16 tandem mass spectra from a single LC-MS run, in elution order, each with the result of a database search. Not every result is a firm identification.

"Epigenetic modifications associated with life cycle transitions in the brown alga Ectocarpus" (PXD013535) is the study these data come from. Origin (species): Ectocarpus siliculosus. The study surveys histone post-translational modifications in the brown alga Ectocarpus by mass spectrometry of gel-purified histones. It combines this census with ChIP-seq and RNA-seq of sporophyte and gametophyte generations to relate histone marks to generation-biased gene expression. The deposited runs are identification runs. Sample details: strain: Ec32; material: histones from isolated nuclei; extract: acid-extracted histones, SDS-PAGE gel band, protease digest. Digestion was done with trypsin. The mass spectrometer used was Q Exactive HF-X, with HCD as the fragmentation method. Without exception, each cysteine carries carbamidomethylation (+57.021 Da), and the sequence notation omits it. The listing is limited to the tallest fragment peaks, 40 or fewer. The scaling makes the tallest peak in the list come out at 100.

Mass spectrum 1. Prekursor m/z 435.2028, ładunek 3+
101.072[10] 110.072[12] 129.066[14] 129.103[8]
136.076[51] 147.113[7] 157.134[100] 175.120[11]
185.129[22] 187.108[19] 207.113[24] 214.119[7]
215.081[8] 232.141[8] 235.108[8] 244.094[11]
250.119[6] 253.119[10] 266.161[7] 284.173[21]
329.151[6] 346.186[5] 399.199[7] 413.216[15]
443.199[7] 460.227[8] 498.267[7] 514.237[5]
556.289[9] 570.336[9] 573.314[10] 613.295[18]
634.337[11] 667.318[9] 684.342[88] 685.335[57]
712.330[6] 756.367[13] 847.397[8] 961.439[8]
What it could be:
#1 AGDVNYADVDHK, 99%
Molecular formula: C55H82N16O21
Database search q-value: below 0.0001
Protein's organism: Ectocarpus siliculosus
Peak annotations: 101.072 [a2] | 110.072 [H immonium] | 129.066 [b2] | 129.103 [y1-H2O] | 136.076 [Y immonium] | 147.113 [y1] | 207.113 [int(YA-CO)] | 214.119 [int(VN)] | 235.108 [int(YA)] | 244.094 [b3] | 266.161 [y2-H2O] | 284.173 [y2] | 399.199 [y3] | 498.267 [y4] | 613.295 [y5] | 847.397 [y7] | 961.439 [y8]

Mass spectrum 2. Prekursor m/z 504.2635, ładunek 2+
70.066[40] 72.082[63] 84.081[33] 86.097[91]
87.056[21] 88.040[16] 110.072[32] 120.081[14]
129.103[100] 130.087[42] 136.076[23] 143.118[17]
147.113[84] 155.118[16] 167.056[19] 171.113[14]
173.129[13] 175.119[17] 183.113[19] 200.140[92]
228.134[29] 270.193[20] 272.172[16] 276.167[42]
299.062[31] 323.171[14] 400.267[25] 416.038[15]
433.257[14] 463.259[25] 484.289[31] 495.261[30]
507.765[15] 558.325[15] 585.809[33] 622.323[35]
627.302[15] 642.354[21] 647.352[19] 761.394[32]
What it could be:
#1 QGSIGSM(+15.99)ALK, 60%
#2 another sequence or form, 40%
Peak annotations: 84.081 [K-NH3 immonium] | 86.097 [L/I immonium] | 129.103 [y1-H2O] | 130.087 [y1-NH3] | 147.113 [y1] | 495.261 [p-H2O++] | 558.325 [y6-CH4SO] | 622.323 [y6]

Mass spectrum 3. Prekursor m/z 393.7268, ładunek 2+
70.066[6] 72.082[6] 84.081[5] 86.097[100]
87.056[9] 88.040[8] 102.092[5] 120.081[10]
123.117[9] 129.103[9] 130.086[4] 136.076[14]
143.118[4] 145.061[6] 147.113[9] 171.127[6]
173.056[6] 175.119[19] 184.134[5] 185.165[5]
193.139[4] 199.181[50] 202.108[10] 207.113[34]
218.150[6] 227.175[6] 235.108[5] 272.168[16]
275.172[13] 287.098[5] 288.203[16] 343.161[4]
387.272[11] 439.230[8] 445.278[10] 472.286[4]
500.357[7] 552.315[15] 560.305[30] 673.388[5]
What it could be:
#1 DGNLVLR, 98%
Molecular formula: C33H59N11O11
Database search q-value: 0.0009
Protein's organism: Ectocarpus siliculosus
Peak annotations: 72.082 [V immonium] | 86.097 [L/I immonium] | 87.056 [N immonium] | 88.040 [a1] | 145.061 [a2] | 173.056 [b2] | 175.119 [y1] | 287.098 [b3] | 288.203 [y2] | 387.272 [y3] | 500.357 [y4]
Probably mixed in: LIDGLGAK (2+), giving 147.113 [y1] | 218.150 [y2] | 227.175 [b2] | 275.172 [y3] | 445.278 [y5] | 560.305 [y6] | 673.388 [y7]

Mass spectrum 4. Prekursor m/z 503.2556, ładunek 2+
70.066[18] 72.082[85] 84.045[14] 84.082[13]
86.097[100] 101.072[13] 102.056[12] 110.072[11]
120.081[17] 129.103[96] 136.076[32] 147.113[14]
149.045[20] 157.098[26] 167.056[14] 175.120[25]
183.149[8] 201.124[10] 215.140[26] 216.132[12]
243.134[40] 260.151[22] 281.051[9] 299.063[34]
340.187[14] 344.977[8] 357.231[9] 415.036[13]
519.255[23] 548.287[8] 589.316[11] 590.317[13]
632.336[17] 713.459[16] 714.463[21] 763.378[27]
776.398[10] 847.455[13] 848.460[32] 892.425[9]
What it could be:
#1 IEMLGTADR, 99%
Molecular formula: C41H72N12O15S
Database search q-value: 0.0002
Protein's organism: Ectocarpus siliculosus
Peak annotations: 84.045 [E-H2O immonium] | 86.097 [L/I immonium] | 102.056 [E immonium] | 175.120 [y1] | 215.140 [a2] | 243.134 [b2] | 519.255 [y5] | 632.336 [y6] | 763.378 [y7] | 892.425 [y8]

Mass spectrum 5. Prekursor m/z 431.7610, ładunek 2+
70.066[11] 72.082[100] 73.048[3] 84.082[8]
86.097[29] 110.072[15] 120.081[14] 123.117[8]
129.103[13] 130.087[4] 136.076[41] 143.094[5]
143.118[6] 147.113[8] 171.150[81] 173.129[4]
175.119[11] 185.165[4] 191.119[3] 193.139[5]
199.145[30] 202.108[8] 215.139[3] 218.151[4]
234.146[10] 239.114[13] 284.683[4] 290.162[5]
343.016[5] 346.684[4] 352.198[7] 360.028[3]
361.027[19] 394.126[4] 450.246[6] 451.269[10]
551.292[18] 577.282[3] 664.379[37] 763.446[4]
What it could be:
#1 VVLTQFR, 99%
Molecular formula: C40H67N11O10
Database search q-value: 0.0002
Protein's organism: Ectocarpus siliculosus
Peak annotations: 72.082 [V immonium] | 86.097 [L/I immonium] | 120.081 [F immonium] | 171.150 [a2] | 175.119 [y1] | 199.145 [b2] | 215.139 [int(LT)] | 450.246 [y3] | 551.292 [y4] | 664.379 [y5] | 763.446 [y6]

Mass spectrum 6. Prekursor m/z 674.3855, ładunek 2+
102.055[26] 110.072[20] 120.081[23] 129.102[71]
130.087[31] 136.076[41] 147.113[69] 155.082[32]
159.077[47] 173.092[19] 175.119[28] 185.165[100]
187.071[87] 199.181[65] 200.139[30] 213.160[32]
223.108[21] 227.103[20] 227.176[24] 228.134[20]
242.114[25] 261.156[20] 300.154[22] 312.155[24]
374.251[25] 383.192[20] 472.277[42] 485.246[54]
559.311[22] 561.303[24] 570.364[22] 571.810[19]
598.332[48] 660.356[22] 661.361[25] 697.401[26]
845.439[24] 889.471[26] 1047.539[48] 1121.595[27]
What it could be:
#1 LLGELDHPNIVK, 90%
Molecular formula: C61H102N16O18
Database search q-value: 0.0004
Protein's organism: Ectocarpus siliculosus
Peak annotations: 102.055 [E immonium] | 110.072 [H immonium] | 129.102 [y1-H2O] | 130.087 [y1-NH3] | 147.113 [y1] | 199.181 [a2] | 227.176 [b2] | 300.154 [int(LGE)] | 561.303 [y10++] | 570.364 [y5] | 1047.539 [y9-NH3] | 1121.595 [y10]

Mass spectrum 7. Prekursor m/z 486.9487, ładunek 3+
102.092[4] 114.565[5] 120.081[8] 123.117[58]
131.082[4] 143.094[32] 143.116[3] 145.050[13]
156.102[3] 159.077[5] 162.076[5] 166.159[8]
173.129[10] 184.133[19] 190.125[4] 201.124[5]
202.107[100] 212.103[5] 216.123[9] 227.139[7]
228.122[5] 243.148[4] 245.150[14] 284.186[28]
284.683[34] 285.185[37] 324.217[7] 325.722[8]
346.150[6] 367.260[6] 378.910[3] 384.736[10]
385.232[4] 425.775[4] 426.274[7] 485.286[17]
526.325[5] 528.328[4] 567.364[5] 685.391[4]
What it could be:
#1 GTAVTVLTYLHGVK, 60%
#2 another sequence or form, 40%
Peak annotations: 131.082 [a2] | 159.077 [b2] | 212.103 [b3-H2O]

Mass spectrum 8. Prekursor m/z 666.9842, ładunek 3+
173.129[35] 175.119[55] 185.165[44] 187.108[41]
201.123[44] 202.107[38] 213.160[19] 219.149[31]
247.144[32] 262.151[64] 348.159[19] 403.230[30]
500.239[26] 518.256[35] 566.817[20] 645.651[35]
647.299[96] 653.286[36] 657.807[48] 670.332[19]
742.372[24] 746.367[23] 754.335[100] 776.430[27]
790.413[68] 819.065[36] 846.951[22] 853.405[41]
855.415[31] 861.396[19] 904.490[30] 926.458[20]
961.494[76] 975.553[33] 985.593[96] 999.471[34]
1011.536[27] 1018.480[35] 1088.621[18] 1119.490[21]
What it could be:
#1 M(+15.99)PERPPAFGFVTFEDSR, 90%
Molecular formula: C90H131N23O27S
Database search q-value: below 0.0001
Protein's organism: Ectocarpus siliculosus
Peak annotations: 175.119 [y1] | 262.151 [y2] | 500.239 [b9++] | 645.651 [p-CH4SO+++] | 653.286 [y5] | 754.335 [y6] | 853.405 [y7] | 926.458 [y16++] | 999.471 [b9]

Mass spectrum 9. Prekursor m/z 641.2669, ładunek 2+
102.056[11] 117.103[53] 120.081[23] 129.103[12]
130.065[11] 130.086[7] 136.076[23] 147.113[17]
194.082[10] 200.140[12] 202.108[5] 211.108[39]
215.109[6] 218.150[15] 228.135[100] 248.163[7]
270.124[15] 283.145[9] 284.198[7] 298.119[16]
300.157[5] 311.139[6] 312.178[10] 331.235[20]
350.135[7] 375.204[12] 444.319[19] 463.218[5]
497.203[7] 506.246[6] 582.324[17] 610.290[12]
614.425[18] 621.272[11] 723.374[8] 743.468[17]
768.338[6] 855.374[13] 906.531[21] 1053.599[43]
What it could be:
#1 (-17.03)-QWESFDEETK, 99%
Molecular formula: C57H76N12O22
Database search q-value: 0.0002
Protein's organism: Ectocarpus siliculosus
Peak annotations: 102.056 [E immonium] | 120.081 [F immonium] | 129.103 [y1-H2O] | 130.086 [y1-NH3] | 147.113 [y1] | 248.163 [y2] | 270.124 [a2] | 298.119 [b2] | 311.139 [y5++] | 506.246 [y4] | 621.272 [y5] | 768.338 [y6] | 855.374 [y7]
Probably mixed in: VQFYEGIILAK (2+), giving 218.150 [y2] | 228.135 [b2] | 331.235 [y3] | 375.204 [b3] | 444.319 [y4] | 614.425 [y6] | 743.468 [y7] | 906.531 [y8] | 1053.599 [y9]

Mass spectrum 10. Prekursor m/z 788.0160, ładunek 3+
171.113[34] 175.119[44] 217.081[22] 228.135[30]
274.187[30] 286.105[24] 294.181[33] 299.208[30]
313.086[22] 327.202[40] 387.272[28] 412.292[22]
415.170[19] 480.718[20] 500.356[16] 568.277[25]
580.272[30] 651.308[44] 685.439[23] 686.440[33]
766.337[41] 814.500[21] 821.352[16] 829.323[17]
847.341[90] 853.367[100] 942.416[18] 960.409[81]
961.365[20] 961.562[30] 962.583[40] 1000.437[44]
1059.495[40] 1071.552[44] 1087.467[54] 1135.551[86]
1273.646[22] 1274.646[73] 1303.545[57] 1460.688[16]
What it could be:
#1 TPLCCSQLVSESFSDAGNDFK, 99%
Molecular formula: C99H152N26O37S2
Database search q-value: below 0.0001
Protein's organism: Ectocarpus siliculosus
Peak annotations: 171.113 [a2] | 217.081 [int(SE)] | 294.181 [y2] | 580.272 [y5] | 651.308 [y6] | 766.337 [y7] | 847.341 [b7] | 853.367 [y8] | 942.416 [b8-H2O] | 1000.437 [y9] | 1059.495 [b9] | 1087.467 [y10] | 1303.545 [y12]

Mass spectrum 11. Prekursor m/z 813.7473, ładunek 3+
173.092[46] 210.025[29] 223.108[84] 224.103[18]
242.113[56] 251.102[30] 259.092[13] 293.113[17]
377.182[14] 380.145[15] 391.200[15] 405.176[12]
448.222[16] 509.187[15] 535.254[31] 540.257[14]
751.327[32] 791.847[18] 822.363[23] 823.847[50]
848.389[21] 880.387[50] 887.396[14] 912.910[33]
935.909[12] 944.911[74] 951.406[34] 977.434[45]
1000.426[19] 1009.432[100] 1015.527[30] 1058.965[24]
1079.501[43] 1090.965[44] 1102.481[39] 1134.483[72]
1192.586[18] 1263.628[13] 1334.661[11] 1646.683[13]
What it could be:
#1 LPEDYASVAHAGAAAGADLAQSVVR, 60%
#2 another sequence or form, 40%
Peak annotations: no assignments

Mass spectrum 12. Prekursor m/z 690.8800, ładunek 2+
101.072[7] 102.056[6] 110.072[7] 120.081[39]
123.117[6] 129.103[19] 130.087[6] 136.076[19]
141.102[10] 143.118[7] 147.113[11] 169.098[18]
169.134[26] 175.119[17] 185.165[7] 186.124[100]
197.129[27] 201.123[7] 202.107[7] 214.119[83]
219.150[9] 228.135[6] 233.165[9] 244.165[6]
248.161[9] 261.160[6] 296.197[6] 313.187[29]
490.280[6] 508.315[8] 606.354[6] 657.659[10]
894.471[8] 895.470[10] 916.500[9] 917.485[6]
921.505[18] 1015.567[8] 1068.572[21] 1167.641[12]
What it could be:
#1 NVVFGGEGLFITK, 99%
Molecular formula: C65H101N15O18
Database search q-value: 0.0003
Protein's organism: Ectocarpus siliculosus
Peak annotations: 102.056 [E immonium] | 120.081 [F immonium] | 129.103 [y1-H2O] | 130.087 [y1-NH3] | 147.113 [y1] | 186.124 [a2] | 214.119 [b2] | 233.165 [int(LF-CO)] | 248.161 [y2] | 261.160 [int(LF)] | 313.187 [b3] | 508.315 [y4] | 921.505 [y9] | 1068.572 [y10] | 1167.641 [y11]

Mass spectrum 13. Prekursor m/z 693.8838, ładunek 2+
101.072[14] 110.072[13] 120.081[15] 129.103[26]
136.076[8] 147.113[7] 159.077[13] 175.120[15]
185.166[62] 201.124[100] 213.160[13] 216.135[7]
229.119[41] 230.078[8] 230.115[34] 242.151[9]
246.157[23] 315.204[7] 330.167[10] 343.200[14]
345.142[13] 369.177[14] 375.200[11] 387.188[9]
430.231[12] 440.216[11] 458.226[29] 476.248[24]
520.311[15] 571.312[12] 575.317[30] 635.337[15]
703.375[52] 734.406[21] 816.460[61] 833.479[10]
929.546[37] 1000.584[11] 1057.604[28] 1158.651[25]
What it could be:
#1 DITGALLQVTEAR, 99%
Molecular formula: C59H103N17O21
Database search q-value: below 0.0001
Protein's organism: Ectocarpus siliculosus
Peak annotations: 101.072 [Q immonium] | 159.077 [int(TG)] | 175.120 [y1] | 201.124 [a2] | 229.119 [b2] | 230.115 [int(TGA)] | 242.151 [int(LQ)] | 246.157 [y2] | 330.167 [b3] | 343.200 [int(ITGA)] | 369.177 [b4-H2O] | 375.200 [y3] | 387.188 [b4] | 430.231 [a5] | 440.216 [b5-H2O] | 458.226 [b5] | 476.248 [y4] | 571.312 [b6] | 575.317 [y5] | 703.375 [y6] | 816.460 [y7] | 929.546 [y8] | 1000.584 [y9] | 1057.604 [y10] | 1158.651 [y11]
Probably mixed in: VINDNFGIKEALMTTVHAMTATQM(+15.99)VVDGTSKK (5+), giving 147.113 [y1] | 213.160 [b2] | 520.311 [y5] | 635.337 [y6] | 734.406 [y7] | 833.479 [y8]

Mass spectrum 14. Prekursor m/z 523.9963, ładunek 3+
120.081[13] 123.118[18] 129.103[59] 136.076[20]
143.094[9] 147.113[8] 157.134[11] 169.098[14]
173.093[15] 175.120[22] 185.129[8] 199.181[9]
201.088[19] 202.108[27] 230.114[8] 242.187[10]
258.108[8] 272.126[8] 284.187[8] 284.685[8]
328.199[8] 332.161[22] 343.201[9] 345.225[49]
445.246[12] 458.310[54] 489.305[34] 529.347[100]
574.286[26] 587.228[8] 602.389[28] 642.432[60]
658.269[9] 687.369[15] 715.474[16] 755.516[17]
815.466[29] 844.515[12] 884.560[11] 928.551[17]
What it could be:
#1 LKPAYLEILALGIR, 99%
Molecular formula: C75H128N18O18
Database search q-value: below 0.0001
Protein's organism: Ectocarpus siliculosus
Peak annotations: 136.076 [Y immonium] | 157.134 [int(LA-CO)] | 169.098 [int(PA)] | 175.120 [y1] | 185.129 [int(LA)] | 242.187 [b2] | 328.199 [y3-NH3] | 332.161 [int(PAY)] | 345.225 [y3] | 445.246 [int(PAYL)] | 458.310 [y4] | 529.347 [y5] | 574.286 [int(PAYLE)] | 642.432 [y6] | 687.369 [int(PAYLEI)] | 755.516 [y7] | 815.466 [b7] | 884.560 [y8] | 928.551 [b8]
Probably mixed in: AEGEAEAAELISAALK (3+), giving 147.113 [y1] | 201.088 [b2] | 258.108 [b3] | 489.305 [y5] | 587.228 [b6] | 602.389 [y6] | 658.269 [b7] | 715.474 [y7] | 844.515 [y8]

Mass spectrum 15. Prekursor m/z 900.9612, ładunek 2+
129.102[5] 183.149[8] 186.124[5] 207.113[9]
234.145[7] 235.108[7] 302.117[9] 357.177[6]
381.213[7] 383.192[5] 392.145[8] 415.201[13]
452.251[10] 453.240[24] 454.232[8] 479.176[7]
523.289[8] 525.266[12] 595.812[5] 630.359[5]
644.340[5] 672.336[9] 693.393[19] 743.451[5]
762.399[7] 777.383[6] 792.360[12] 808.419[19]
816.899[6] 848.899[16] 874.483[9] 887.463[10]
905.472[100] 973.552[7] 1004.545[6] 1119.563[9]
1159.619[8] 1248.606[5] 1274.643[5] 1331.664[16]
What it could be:
#1 IADGLGDGEVMLLENVR, 99%
Molecular formula: C76H129N21O27S
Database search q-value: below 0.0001
Protein's organism: Ectocarpus siliculosus
Peak annotations: 357.177 [b4] | 452.251 [b5-H2O] | 630.359 [y5] | 874.483 [y7] | 973.552 [y8] | 1159.619 [y10] | 1274.643 [y11] | 1331.664 [y12]
Probably mixed in: LPGM(+15.99)LSFKDNVSFEDVPNGLAAFSK (3+), giving 234.145 [y2] | 381.213 [y3] | 415.201 [b4] | 523.289 [y5] | 693.393 [y7]

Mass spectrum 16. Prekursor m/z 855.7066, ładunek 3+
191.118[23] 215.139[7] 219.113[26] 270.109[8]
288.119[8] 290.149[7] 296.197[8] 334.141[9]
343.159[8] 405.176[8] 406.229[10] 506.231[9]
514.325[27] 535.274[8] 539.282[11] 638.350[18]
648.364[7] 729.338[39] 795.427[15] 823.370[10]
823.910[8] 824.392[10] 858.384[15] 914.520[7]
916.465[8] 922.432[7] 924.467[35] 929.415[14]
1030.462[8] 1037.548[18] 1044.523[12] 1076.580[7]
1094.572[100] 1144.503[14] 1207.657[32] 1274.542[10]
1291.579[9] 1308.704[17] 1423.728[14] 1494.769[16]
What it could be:
#1 GNYGTYEFDNIFNTAEPYYMR, 90%
Molecular formula: C117H157N27O37S
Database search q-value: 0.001
Protein's organism: Ectocarpus siliculosus
Peak annotations: 729.338 [y5] | 858.384 [y6] | 929.415 [y7] | 1030.462 [y8] | 1144.503 [y9] | 1274.542 [b11] | 1291.579 [y10]